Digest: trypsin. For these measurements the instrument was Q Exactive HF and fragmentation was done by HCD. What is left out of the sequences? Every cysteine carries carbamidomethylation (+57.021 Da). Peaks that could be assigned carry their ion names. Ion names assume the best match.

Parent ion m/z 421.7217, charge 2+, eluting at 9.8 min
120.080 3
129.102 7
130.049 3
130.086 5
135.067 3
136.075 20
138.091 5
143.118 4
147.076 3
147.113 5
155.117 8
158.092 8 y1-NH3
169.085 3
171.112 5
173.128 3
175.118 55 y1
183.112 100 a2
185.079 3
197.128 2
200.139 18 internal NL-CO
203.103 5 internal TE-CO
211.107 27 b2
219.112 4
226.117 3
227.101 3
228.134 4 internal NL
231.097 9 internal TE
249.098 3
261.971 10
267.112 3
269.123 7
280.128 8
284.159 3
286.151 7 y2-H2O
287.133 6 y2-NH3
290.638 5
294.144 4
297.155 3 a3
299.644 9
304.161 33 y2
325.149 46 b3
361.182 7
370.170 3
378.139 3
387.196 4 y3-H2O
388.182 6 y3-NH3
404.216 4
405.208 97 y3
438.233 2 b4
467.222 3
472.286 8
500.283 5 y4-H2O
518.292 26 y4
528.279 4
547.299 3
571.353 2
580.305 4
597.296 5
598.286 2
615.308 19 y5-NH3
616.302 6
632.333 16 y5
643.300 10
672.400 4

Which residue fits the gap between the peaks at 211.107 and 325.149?
They sit 114.042 apart, and that matches asparagine (N) (residue mass 114.043).

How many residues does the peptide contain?
The peptide has 7 residues.

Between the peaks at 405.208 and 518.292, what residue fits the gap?
The separation is 113.084, consistent with leucine or isoleucine (L/I) at residue mass 113.084.

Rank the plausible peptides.
[Gln->pyro-Glu]-QVNLTER (confidence 98%)

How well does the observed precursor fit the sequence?
The computed m/z is 421.7220; the error is therefore -0.6 ppm.

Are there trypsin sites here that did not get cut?
No site was missed.